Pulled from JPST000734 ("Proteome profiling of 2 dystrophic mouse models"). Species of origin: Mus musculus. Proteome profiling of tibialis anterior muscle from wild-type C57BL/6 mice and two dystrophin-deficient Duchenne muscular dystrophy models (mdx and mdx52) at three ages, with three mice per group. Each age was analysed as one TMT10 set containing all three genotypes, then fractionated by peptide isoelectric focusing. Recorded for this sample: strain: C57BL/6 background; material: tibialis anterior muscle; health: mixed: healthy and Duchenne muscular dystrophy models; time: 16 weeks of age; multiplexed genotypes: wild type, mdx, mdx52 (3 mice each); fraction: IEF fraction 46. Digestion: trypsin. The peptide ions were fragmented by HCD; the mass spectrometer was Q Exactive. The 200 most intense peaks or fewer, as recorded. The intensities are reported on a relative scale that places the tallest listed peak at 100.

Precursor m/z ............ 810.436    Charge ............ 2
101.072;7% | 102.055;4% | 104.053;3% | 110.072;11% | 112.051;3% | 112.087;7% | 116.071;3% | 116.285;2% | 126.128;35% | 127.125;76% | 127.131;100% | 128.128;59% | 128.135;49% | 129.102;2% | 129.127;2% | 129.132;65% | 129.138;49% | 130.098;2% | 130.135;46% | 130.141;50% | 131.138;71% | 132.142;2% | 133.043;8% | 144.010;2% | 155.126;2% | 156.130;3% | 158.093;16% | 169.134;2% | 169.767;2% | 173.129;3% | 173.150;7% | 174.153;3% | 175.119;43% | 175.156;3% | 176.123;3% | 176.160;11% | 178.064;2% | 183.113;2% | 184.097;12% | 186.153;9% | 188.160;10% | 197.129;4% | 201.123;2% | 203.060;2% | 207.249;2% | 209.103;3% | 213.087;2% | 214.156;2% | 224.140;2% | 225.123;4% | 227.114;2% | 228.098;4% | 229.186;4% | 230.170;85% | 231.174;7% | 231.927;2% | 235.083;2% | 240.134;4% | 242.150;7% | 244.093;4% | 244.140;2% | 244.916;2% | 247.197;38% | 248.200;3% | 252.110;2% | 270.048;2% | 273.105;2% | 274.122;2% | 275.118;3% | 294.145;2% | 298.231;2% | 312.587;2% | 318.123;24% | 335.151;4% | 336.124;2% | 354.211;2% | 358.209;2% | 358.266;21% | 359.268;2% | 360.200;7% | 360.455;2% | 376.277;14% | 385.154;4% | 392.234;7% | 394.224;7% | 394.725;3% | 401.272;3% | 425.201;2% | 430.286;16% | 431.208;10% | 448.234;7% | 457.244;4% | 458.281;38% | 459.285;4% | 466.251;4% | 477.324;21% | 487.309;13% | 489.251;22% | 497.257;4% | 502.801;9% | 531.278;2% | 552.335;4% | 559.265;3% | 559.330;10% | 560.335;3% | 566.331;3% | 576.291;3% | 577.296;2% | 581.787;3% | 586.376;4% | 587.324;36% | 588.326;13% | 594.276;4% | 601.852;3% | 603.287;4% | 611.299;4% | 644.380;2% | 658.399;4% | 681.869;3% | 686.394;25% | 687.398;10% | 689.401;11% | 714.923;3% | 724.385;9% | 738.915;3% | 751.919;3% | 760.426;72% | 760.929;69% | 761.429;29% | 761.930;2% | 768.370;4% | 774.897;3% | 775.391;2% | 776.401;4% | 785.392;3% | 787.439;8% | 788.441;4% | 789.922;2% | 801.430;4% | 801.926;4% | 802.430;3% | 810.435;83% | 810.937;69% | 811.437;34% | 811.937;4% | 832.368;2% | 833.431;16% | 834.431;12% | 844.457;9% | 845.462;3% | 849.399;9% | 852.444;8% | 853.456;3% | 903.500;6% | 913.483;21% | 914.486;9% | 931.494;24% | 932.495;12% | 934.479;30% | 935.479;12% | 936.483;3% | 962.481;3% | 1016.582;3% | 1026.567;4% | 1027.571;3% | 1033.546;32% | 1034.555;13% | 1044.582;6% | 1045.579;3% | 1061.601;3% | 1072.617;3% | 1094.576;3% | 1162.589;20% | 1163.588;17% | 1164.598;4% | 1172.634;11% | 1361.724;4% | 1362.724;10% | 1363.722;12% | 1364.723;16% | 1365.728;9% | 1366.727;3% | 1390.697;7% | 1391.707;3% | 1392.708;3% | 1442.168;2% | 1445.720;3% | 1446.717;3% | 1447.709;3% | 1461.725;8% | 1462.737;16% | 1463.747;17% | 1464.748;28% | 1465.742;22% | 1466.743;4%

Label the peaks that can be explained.
y1 +R at 175.119; y2 +C[Carbamidomethyl] at 335.151; y3 +L at 448.234; y4 +Q at 576.291; y6 +SI at 776.401; y7 +G at 833.431; y8 +T at 934.479; y9 +V at 1033.546; y10 +E at 1162.589; b1 +[TMT6plex]-K[Succinyl] at 458.281; b2 +E at 587.324; b3 +V at 686.394; b4 +T at 787.439; b5 +G at 844.457; b6 +S at 931.494; b6++ at 466.251; b7 +I at 1044.582; b8 +Q at 1172.634; y1-NH3 at 158.093; y2-NH3 at 318.123; y3-NH3 at 431.208; y4-NH3 at 559.265; b6-H2O at 913.483; b6-H2O++ at 457.244; b7-H2O at 1026.567; a1 at 430.286; a2 at 559.330; a3 at 658.399; a6 at 903.500; a7 at 1016.582; prec-H2O++ at 801.430; prec++ at 810.435; imm. Q at 101.072; imm. E at 102.055; imm. R-NH3 at 112.087; imm. C(cam) at 133.043; intact tag at 230.170; reporter ion at 126.128; reporter ion at 127.125; reporter ion at 127.131; reporter ion at 128.128; reporter ion at 128.135; reporter ion at 129.127; reporter ion at 129.132; reporter ion at 129.138; reporter ion at 130.135; reporter ion at 130.141; reporter ion at 131.138; reporter ion iso1 at 132.142; y1 iso1 at 176.123; intact tag iso1 at 231.174; b1 iso1 at 459.285; a2 iso1 at 560.335; b2 iso1 at 588.326; b3 iso1 at 687.398; b4 iso1 at 788.441; prec-H2O++ iso1 at 801.926; prec-H2O++ iso2 at 802.430; prec++ iso1 at 810.937; prec++ iso2 at 811.437; prec++ iso3 at 811.937; y7 iso1 at 834.431; b5 iso1 at 845.462; b6-H2O iso1 at 914.486; b6 iso1 at 932.495; y8 iso1 at 935.479; y8 iso2 at 936.483; b7-H2O iso1 at 1027.571; y9 iso1 at 1034.555; b7 iso1 at 1045.579; y10 iso1 at 1163.588; y10 iso2 at 1164.598

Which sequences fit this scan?
* [TMT6plex]-K[Succinyl]EVTGSIQLC[Carbamidomethyl]R: high, 90%